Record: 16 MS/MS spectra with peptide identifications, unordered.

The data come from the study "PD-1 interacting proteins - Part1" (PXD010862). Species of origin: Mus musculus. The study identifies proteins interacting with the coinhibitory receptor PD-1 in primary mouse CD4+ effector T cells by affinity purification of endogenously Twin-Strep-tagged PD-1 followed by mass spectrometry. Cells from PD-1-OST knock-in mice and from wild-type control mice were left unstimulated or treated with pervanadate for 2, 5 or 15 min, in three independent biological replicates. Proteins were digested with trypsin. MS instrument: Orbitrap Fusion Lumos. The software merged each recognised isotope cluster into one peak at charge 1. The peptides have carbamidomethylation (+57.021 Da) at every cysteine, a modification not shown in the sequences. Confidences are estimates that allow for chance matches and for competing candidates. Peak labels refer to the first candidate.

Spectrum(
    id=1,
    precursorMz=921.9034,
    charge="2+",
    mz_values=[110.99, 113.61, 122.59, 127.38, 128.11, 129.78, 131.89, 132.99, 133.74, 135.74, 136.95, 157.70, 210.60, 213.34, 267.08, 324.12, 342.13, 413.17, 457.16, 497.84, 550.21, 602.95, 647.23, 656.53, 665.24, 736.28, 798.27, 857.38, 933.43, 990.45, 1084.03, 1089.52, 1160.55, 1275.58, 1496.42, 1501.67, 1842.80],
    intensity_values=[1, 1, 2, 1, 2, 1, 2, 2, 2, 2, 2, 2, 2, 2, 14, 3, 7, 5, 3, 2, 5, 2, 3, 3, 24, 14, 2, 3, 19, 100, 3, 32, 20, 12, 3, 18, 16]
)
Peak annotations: 933.43 y9; 990.45 y10 +G; 1089.52 y11 +V; 1160.55 y12 +A; 1275.58 y13 +D; 1501.67 y15 +PE; 857.38 y17^2 +PD; 342.13 b3 +EPD; 324.12 b3-18; 550.21 b5-18; 665.24 b6-18; 736.28 b7-18; 1842.80 parent; 413.17 PEDA internal; 457.16 DPED internal
Putative peptide: EPDPEDAVGGSGEAEEVR, probable

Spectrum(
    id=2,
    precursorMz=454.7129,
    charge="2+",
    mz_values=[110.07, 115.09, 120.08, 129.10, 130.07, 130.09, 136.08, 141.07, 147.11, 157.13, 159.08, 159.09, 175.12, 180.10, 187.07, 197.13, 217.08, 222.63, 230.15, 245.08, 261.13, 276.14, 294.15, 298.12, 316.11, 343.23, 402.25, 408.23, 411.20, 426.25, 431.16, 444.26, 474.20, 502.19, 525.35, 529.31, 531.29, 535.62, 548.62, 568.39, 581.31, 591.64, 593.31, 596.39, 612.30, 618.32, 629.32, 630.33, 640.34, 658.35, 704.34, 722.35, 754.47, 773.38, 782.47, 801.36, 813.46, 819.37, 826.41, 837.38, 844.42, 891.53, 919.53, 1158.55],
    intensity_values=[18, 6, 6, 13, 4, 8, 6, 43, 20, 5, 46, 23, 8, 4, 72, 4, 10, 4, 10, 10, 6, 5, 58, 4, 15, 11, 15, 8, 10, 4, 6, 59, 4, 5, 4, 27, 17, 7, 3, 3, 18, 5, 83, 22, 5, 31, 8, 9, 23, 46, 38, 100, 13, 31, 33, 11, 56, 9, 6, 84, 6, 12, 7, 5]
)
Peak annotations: 147.11 y1 +K; 294.15 y2 +M(ox); 593.31 y4 +WL; 722.35 y5 +E; 837.38 y6 +D; 187.07 b2 +AD; 316.11 b3 +E; 502.19 b4 +W; 129.10 y1-18; 130.09 y1-17; 230.15 y2-64; 276.14 y2-18; 343.23 y3-64; 529.31 y4-64; 658.35 y5-64; 704.34 y5-18; 773.38 y6-64; 819.37 y6-18; 159.08 a2; 474.20 a4; 217.08 DE-28 internal; 245.08 DE internal; 261.13 LM(ox) internal; 431.16 DEW internal; 159.09 imm(W)
Putative peptide: ADEWLM(ox)K, confident

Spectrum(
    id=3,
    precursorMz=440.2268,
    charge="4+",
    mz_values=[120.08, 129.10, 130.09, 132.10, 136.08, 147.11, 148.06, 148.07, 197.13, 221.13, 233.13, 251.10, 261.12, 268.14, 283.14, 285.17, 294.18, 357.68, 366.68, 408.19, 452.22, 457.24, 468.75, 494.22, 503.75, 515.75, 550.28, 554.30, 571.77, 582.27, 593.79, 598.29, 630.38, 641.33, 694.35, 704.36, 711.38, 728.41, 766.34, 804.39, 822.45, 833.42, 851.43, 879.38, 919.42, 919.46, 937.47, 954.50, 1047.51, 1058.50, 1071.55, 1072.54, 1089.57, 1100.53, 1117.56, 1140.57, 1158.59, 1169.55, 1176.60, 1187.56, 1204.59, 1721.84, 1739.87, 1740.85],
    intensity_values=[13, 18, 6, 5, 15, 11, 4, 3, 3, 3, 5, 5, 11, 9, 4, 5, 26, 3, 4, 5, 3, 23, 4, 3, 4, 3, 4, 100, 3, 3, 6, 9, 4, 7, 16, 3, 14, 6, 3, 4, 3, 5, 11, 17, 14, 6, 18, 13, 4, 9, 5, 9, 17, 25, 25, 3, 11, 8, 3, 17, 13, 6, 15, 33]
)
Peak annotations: 147.11 y1 +K; 294.18 y2 +F; 457.24 y3 +Y; 554.30 y4 +P; 641.33 y5 +S; 804.39 y6 +Y; 919.42 y7 +D; 1047.51 y8 +K; 285.17 b2 +QR; 598.29 b5 +PSE; 711.38 b6 +I; 954.50 b8 +KD; 1117.56 b9 +Y; 1204.59 b10 +S; 129.10 y1-18; 130.09 y1-17; 268.14 b2-17; 452.22 b4-17; 694.35 b6-17; 822.45 b7-17; 937.47 b8-17; 468.75 b8-18^2; 1100.53 b9-17; 550.28 b9-18^2; 1187.56 b10-17; 593.79 b10-18^2; 1089.57 a9; 1176.60 a10; 233.13 PY-28 internal; 251.10 YS internal; 261.12 PY internal; 408.19 PYF internal; 494.22 KDYS internal; 120.08 imm(F); 136.08 imm(Y)
Putative peptide: QRPSEIKDYSPYFK, confident

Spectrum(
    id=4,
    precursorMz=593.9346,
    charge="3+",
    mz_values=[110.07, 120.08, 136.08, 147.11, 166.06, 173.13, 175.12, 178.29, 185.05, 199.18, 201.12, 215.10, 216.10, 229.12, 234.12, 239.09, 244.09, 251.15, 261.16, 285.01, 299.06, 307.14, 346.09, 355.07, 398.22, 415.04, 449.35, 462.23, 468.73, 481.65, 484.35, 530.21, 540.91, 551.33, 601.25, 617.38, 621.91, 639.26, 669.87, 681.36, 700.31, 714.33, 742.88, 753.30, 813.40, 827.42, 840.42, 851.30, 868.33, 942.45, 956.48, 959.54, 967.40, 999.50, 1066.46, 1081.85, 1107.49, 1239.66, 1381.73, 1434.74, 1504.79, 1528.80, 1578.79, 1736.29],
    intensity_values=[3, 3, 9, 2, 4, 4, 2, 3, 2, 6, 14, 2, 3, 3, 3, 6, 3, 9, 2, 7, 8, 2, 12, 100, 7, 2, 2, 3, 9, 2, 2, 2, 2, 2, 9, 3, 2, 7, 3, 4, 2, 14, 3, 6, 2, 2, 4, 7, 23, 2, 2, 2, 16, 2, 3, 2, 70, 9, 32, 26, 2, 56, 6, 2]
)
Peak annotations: 147.11 y1 +K; 307.14 y2 +C; 639.26 y6; 753.30 y7 +N; 868.33 y8 +D; 967.40 y9 +V; 1066.46 y10 +V; 346.09 b3 +DDD; 530.21 b5 +IA; 601.25 b6 +A; 714.33 b7 +L; 813.40 b8 +V; 851.30 y8-17
Putative peptide: DDDIAALVVDNGSGMCK, confident

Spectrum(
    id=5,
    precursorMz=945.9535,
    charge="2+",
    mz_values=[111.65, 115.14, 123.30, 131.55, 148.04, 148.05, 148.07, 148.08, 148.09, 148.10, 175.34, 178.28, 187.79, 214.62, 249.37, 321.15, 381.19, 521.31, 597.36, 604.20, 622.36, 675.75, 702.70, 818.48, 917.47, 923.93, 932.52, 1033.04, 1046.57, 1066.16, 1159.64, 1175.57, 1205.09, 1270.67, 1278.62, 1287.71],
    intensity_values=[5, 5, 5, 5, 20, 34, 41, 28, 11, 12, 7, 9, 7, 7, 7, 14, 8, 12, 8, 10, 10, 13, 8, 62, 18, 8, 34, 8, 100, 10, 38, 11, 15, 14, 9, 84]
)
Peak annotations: 521.31 y4; 622.36 y5 +T; 818.48 y7 +PV; 932.52 y8 +N; 1046.57 y9 +N; 1159.64 y10 +I; 1287.71 y11 +Q; 604.20 b6; 1270.67 y11-17
Putative peptide: GDCDGVQINNPVTFQVK, probable

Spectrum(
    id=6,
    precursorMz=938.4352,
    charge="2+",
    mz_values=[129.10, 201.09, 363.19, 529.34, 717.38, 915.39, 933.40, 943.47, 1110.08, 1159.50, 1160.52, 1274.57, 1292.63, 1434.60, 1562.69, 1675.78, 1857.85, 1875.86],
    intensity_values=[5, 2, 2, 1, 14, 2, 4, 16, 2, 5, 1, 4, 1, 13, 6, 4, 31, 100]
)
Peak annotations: 363.19 y3 +SEK; 717.38 y7; 943.47 y9 +PE; 1274.57 y12 +DSE; 1434.60 y13 +C; 1562.69 y14 +K; 1675.78 y15 +L; 201.09 b2 +EA; 933.40 b8; 1159.50 b10 +PE; 129.10 y1-18; 915.39 b8-18; 1875.86 parent
Putative peptide: EALKCDSEPEPGSLSEK, probable

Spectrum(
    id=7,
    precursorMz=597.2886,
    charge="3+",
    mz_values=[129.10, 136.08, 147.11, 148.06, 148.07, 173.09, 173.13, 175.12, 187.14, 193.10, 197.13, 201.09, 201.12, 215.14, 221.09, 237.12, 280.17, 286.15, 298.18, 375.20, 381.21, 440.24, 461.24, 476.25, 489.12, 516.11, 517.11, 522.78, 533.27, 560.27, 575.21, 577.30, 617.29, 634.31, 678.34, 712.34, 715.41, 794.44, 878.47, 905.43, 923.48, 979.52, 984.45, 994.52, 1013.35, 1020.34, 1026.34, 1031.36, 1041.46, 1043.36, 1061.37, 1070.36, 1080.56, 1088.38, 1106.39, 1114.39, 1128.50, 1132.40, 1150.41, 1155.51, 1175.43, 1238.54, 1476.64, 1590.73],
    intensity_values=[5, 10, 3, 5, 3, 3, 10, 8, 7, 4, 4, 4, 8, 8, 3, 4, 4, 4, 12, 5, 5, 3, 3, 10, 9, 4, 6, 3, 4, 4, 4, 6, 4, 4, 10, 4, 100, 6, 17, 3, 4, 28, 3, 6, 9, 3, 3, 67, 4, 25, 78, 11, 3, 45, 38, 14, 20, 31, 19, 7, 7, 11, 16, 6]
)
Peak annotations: 175.12 y1 +R; 712.34 y6; 984.45 y10; 1041.46 y11 +G; 1128.50 y12 +S; 1476.64 y15 +GYQ; 201.12 b2 +SL; 1238.54 y13-18; 173.13 a2; 136.08 imm(Y)
Putative peptide: SLLGYQSGGGSAGEDHVR, probable

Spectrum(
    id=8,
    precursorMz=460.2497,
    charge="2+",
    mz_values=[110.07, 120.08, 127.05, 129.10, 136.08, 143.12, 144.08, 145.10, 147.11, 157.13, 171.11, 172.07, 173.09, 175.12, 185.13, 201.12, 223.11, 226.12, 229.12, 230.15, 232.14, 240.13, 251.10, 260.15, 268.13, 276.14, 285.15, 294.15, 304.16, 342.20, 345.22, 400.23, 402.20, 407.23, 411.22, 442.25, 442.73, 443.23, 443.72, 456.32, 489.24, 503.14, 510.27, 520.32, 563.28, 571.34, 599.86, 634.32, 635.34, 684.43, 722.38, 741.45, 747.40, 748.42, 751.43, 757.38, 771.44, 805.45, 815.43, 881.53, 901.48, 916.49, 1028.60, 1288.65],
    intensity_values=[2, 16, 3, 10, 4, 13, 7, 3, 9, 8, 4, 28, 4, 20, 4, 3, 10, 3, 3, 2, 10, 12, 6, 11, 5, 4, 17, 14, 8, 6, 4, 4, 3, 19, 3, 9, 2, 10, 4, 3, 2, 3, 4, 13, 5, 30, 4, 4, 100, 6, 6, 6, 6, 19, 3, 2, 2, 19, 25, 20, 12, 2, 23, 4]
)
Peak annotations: 147.11 y1 +K; 294.15 y2 +M(ox); 407.23 y3 +L; 520.32 y4 +L; 635.34 y5 +D; 748.42 y6 +I; 805.45 y7 +G; 172.07 b2 +NG; 285.15 b3 +I; 129.10 y1-18; 230.15 y2-64; 276.14 y2-18; 456.32 y4-64; 571.34 y5-64; 684.43 y6-64; 741.45 y7-64; 268.13 b3-17; 144.08 a2; 342.20 IDL internal; 489.24 DLLM(ox) internal
Putative peptide: NGIDLLM(ox)K, confident

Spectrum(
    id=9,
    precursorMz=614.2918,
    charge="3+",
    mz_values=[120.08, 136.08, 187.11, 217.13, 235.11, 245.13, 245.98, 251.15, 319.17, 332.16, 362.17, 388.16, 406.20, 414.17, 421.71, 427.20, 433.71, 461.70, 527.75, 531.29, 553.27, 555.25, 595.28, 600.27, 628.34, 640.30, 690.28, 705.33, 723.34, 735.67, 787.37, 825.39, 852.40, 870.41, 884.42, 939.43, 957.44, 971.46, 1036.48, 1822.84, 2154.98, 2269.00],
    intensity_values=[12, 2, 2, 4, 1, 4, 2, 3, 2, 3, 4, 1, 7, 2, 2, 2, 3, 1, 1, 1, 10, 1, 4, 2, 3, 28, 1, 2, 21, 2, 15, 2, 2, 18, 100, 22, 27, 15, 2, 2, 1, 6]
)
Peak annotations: 319.17 y3 +SGR; 406.20 y4 +S; 553.27 y5 +F; 640.30 y6 +S; 787.37 y7 +F; 884.42 y8 +P; 971.46 y9 +S; 251.15 b2 +LH; 595.28 b5 +TQD; 723.34 b6 +Q; 362.17 b6^2; 870.41 b7 +F; 957.44 b8 +S; 527.75 b9^2 +P; 433.71 y8-18^2; 705.33 b6-18; 852.40 b7-18; 427.20 b7-17^2; 939.43 b8-18; 1036.48 b9-18; 217.13 PF-28 internal; 235.11 FS internal; 245.13 PF internal; 332.16 FSP internal; 120.08 imm(F)
Putative peptide: LHTQDQFSPFSFSSGR, confident

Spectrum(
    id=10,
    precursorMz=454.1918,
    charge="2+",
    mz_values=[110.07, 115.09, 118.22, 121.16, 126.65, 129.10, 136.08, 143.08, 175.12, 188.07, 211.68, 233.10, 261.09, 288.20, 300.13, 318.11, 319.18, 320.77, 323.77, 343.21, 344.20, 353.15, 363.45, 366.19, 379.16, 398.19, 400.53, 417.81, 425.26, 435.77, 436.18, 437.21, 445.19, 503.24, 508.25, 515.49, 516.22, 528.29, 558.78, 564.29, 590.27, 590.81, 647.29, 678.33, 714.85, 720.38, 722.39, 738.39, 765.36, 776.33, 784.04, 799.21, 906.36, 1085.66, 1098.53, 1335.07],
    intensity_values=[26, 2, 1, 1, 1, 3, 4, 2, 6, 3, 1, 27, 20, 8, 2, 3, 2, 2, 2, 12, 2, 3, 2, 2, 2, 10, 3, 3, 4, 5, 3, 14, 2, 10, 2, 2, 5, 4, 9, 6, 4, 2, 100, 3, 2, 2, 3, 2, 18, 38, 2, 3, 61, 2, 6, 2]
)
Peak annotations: 175.12 y1 +R; 343.21 y3 +PA; 503.24 y4 +C; 590.27 y5 +S; 647.29 y6 +G; 776.33 y7 +E; 261.09 b2 +ME; 318.11 b3 +G; 233.10 a2; 445.19 parent-18^2
Putative peptide: MEGSCPAR, confident

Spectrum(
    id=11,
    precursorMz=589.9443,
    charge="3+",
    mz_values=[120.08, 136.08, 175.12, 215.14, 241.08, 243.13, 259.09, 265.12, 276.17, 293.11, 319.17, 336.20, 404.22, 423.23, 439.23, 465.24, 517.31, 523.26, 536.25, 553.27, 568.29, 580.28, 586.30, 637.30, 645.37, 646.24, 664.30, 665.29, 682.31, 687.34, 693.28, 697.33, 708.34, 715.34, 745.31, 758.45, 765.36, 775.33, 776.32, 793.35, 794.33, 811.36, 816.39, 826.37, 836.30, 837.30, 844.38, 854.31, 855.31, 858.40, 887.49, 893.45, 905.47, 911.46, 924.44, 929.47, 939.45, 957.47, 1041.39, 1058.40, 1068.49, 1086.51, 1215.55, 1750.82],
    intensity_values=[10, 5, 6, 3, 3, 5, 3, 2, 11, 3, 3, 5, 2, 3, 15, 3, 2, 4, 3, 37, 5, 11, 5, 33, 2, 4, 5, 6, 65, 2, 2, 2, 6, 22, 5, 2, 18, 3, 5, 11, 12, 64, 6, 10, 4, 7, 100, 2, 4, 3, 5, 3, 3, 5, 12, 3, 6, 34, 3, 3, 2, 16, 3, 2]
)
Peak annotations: 175.12 y1 +R; 276.17 y2 +T; 439.23 y3 +Y; 553.27 y4 +N; 682.31 y5 +E; 811.36 y6 +E; 924.44 y7 +L; 336.20 b3 +VVH; 423.23 b4 +S; 586.30 b5 +Y; 715.34 b6 +E; 844.38 b7 +E; 957.47 b8 +L; 1086.51 b9 +E; 1215.55 b10 +E; 536.25 y4-17; 664.30 y5-18; 793.35 y6-18; 794.33 y6-17; 568.29 b5-18; 697.33 b6-18; 826.37 b7-18; 939.45 b8-18; 1068.49 b9-18; 687.34 a6; 816.39 a7; 929.47 a8; 215.14 EL-28 internal; 241.08 EE-18 internal; 243.13 EL internal; 259.09 EE internal; 265.12 YT internal; 293.11 YE internal; 136.08 imm(Y)
Putative peptide: VVHSYEELEENYTR, confident

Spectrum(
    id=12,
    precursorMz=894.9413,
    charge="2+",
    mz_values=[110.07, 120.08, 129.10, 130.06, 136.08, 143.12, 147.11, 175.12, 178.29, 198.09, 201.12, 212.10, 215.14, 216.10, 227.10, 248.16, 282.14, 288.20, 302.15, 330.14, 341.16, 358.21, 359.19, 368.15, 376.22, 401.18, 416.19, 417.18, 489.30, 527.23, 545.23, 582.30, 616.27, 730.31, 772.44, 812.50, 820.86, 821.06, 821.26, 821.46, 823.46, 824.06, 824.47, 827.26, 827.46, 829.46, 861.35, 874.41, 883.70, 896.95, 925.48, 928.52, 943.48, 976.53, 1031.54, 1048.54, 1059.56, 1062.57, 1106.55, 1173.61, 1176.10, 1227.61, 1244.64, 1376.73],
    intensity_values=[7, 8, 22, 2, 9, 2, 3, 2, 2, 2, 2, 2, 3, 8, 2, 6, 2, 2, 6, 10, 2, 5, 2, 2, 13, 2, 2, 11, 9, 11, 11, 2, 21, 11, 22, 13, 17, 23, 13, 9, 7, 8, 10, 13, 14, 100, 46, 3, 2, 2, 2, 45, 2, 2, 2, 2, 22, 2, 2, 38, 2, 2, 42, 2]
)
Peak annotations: 147.11 y1 +K; 248.16 y2 +T; 376.22 y3 +Q; 489.30 y4 +I; 772.44 y6 +PW; 829.46 y7 +G; 928.52 y8 +V; 1059.56 y9 +M; 1173.61 y10 +N; 1244.64 y11 +A; 330.14 b3 +(pyro)-QFA; 417.18 b4 +S; 545.23 b5 +Q; 616.27 b6 +A; 730.31 b7 +N; 861.35 b8 +M; 129.10 y1-18; 358.21 y3-18; 359.19 y3-17; 1227.61 y11-17; 527.23 b5-18; 302.15 a3; 198.09 SQ-18 internal; 216.10 SQ internal; 341.16 GPW internal; 401.18 SQAN internal; 416.19 ANMV internal; 120.08 imm(F)
Putative peptide: (pyro)-QFASQANMVGPWIQTK, confident

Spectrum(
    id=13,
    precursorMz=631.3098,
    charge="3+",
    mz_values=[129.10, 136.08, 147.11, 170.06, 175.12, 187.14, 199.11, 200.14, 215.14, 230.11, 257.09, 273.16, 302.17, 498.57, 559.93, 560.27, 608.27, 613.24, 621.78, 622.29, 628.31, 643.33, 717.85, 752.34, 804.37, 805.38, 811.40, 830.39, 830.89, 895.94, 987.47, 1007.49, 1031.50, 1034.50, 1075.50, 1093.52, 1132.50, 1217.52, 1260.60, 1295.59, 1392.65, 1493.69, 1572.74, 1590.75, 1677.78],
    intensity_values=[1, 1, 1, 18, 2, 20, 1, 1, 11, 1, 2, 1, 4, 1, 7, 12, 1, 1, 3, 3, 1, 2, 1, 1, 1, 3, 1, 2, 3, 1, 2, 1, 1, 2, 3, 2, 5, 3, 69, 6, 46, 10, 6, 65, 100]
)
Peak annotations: 175.12 y1 +R; 273.16 y4^2 +VRD; 1295.59 y11; 1392.65 y12 +P; 1493.69 y13 +T; 1590.75 y14 +P; 1677.78 y15 +S; 559.93 y15^3; 895.94 y16^2 +L; 215.14 b2 +TL; 302.17 b3 +S; 1572.74 y14-18; 830.39 y15-18^2; 830.89 y15-17^2; 187.14 a2; 199.11 PT internal; 136.08 imm(Y)
Putative peptide: TLSPTPSAEGYQDVRDR, confident

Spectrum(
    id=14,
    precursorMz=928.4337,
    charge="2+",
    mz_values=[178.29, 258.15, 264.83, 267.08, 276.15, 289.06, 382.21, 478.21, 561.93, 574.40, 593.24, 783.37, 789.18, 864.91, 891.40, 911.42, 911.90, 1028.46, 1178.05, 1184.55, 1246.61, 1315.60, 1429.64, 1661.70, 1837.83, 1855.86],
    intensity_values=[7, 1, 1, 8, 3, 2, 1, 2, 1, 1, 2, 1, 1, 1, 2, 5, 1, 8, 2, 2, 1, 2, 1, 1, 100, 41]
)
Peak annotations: 276.15 y2 +EK; 478.21 y4 +SD; 593.24 y5 +D; 891.40 y8 +NAL; 1028.46 y9 +H; 1184.55 y11 +GV; 1315.60 y12 +M; 1429.64 y13 +N; 258.15 y2-18; 1855.86 parent
Putative peptide: QGAGLNMGVHNALDSDEK, probable

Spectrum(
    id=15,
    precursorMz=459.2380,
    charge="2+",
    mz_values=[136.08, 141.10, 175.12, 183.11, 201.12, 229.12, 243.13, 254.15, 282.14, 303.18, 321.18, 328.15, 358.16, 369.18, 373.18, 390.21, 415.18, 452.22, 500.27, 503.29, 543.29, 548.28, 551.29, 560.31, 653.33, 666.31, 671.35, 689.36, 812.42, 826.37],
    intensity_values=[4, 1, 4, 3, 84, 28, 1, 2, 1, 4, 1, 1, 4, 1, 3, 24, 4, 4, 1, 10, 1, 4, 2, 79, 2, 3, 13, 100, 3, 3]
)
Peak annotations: 175.12 y1 +R; 303.18 y2 +Q; 390.21 y3 +S; 503.29 y4 +L; 560.31 y5 +G; 689.36 y6 +E; 229.12 b2 +DL; 358.16 b3 +E; 415.18 b4 +G; 373.18 y3-17; 543.29 y5-17; 671.35 y6-18; 201.12 a2; 243.13 LE internal
Putative peptide: DLEGLSQR, confident

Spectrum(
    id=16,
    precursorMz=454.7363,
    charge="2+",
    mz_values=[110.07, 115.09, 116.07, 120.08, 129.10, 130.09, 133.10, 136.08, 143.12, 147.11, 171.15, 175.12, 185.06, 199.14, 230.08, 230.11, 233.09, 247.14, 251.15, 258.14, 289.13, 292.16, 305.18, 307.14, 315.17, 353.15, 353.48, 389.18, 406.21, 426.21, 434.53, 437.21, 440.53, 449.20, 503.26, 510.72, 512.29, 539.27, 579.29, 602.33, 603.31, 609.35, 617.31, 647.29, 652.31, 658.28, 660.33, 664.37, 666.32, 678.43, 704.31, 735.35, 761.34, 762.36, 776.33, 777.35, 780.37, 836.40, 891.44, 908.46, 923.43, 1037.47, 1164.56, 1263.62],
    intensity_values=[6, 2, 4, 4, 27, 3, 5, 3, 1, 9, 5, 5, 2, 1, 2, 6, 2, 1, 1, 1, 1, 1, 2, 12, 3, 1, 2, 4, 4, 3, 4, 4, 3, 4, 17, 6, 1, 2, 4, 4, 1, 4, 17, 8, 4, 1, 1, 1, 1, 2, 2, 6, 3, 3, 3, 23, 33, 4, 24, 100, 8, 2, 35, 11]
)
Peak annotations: 147.11 y1 +K; 307.14 y2 +C; 617.31 y5 +NPV; 780.37 y6 +Y; 292.16 b2 +KY; 406.21 b3 +N; 503.26 b4 +P; 602.33 b5 +V; 762.36 b6 +C; 129.10 y1-18; 130.09 y1-17; 289.13 y2-18; 389.18 b3-17; 908.46 parent; 136.08 imm(Y)
Putative peptide: KYNPVCK, confident